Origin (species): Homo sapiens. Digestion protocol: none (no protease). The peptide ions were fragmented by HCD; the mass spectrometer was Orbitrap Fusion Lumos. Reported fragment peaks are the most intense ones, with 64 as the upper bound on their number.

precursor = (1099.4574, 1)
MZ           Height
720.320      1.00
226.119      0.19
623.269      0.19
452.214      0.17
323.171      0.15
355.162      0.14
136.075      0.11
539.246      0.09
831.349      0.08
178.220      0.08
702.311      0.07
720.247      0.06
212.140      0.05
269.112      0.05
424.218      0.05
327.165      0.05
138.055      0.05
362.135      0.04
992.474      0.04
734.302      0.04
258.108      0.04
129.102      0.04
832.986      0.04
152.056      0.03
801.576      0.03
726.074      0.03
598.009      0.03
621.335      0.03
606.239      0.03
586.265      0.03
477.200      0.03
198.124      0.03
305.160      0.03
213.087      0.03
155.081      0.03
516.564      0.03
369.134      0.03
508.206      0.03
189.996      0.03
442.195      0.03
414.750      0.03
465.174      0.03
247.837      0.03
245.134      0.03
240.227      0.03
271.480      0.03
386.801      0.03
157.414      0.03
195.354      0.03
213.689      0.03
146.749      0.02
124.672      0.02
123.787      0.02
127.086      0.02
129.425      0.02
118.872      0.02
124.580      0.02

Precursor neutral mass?
Multiplying (m/z − 1.00728) by 1 gives a neutral mass of 1098.450 Da.

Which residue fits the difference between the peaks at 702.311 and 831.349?
Measured gap 129.038 versus residue mass 129.043: a match to glutamate (E).

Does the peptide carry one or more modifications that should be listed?
No, there is none to report.

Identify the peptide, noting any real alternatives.
YTDPPQESY 99%

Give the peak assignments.
y2 +SY (269.112); y5 +PQE (623.269); y6 +P (720.320); b4 (477.200); b6 +PQ (702.311); b7 +E (831.349); y4-H2O (508.206); y5-NH3 (606.239); int. PQ-CO (198.124); int. DP (213.087); int. PQ (226.119); int. QE (258.108); int. PPQ (323.171); int. PQE (355.162); int. PQES (442.195); int. PPQE (452.214); int. PPQES (539.246); imm(Y) (136.075)